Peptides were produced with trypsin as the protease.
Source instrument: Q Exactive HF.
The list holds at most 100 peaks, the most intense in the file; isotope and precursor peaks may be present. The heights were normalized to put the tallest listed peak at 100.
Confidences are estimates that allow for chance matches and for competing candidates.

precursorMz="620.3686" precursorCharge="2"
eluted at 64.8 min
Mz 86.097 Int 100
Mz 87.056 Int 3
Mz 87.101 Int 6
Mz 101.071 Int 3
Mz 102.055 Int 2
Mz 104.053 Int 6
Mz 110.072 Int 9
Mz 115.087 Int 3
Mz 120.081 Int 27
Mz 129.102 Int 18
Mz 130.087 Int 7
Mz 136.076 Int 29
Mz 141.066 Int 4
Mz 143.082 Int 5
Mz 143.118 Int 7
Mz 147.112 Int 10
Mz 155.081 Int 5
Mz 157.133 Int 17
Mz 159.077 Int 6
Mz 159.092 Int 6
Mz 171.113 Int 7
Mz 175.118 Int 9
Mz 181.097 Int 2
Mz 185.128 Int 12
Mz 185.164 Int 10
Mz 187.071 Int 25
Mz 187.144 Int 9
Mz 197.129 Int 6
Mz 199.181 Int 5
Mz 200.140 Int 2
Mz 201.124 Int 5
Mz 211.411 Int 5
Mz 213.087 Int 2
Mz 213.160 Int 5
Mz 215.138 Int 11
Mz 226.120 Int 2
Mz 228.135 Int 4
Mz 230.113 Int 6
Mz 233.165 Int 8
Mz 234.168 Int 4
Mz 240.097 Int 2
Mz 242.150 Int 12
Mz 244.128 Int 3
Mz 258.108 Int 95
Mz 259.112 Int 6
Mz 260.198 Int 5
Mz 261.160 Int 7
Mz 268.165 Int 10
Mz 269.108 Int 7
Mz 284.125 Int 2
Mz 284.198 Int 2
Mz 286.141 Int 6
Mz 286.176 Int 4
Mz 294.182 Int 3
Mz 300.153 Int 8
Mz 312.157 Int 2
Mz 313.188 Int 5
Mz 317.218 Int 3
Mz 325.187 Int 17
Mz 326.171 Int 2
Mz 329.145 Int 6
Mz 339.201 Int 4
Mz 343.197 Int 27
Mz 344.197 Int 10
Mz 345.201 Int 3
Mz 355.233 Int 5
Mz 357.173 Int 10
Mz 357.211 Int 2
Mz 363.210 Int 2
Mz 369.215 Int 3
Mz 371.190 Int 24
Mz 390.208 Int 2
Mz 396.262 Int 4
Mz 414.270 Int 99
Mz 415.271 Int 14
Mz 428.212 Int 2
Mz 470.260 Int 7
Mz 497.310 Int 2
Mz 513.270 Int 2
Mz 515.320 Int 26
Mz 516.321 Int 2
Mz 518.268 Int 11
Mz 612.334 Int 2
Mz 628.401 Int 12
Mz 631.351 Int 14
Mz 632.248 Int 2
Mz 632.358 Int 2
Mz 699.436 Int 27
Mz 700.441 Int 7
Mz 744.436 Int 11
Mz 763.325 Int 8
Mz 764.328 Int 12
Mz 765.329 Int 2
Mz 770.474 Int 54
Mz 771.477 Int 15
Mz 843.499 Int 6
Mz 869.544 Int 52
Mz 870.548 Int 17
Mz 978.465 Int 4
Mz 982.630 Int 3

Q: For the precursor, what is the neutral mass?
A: 1238.723 Da, i.e. (m/z − 1.00728) × 2.

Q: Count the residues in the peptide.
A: The peptide has 13 residues.

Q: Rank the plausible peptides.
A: ADAIVAAITPGLK
Probability: 99%

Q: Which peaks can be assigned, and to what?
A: y1 at 147.112; y2 at 260.198; y3 at 317.218; y4 at 414.270; y5 at 515.320; y6 at 628.401; y7 at 699.436; y8 at 770.474; y9 at 869.544; y10 at 982.630; b2 at 187.071; b3 at 258.108; b4 at 371.190; b5 at 470.260; b7 at 612.334; y1-H2O at 129.102; y1-NH3 at 130.087; y4-H2O at 396.262; y5-H2O at 497.310; b3-H2O at 240.097; a2 at 159.077; a3 at 230.113; a4 at 343.197; int. AA-CO at 115.087; int. AA at 143.082; int. VA-CO at 143.118; int. PG at 155.081; int. AI-CO at 157.133; int. VA at 171.113; int. AI at 185.128; int. IV-CO at 185.164; int. IT-CO at 187.144; int. IT-H2O at 197.129; int. IV at 213.160; int. IT at 215.138; int. VAA at 242.150; int. PGL at 268.165; int. AIV at 284.198; int. AIT at 286.176; int. DAI at 300.153; int. AIVA at 355.233; int. AAIT at 357.211; int. ITPG at 369.215; immonium L/I at 86.097; immonium L/I M+1 at 87.101; b3 M+1 at 259.112; a4 M+1 at 344.197; a4 M+2 at 345.201; y4 M+1 at 415.271; y5 M+1 at 516.321; y7 M+1 at 700.441; y8 M+1 at 771.477; y9 M+1 at 870.548

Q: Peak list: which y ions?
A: y1, y2, y3, y4, y5, y6, y7, y8, y9 and y10.

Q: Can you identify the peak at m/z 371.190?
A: m/z 371.190 = b4; the first 4 residues (ADAI), charge 1+.

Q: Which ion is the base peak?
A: Peak at m/z 86.097, assigned immonium L/I: the immonium ion of leucine or isoleucine.

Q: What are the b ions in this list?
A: b2, b3, b4, b5 and b7.